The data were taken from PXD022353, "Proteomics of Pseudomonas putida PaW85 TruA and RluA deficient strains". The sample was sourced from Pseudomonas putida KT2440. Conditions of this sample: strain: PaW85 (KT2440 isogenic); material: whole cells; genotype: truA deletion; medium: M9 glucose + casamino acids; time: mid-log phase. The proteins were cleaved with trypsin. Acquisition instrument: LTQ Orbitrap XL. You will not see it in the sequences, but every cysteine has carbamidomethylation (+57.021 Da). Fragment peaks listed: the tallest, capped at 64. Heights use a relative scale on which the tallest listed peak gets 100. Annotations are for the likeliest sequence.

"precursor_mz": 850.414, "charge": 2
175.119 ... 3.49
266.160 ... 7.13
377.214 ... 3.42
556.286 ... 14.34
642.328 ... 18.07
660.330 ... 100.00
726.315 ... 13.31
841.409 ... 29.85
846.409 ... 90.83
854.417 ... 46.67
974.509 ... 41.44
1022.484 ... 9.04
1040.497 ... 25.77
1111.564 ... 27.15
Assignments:
- 175.12: y1
- 377.21: y3
- 660.33: y6
- 846.41: y7
- 974.51: y8
- 1111.56: y9
- 556.29: y9(2+)
- 642.33: y11(2+)
- 854.42: b8
- 1040.50: b9
- 1022.48: b9-H2O
- 841.41: precursor-H2O(2+)
- 266.16: int. HK
Rank 1: MGLDATHKWPGETTR
Probability correct: 99%
Elemental formula: C73H114N22O23S
Calculated monoisotopic mass: 1698.8148 Da
Explained intensity: 97%
Stretches of unproven order: M1-D4, A5-T6, P10-E12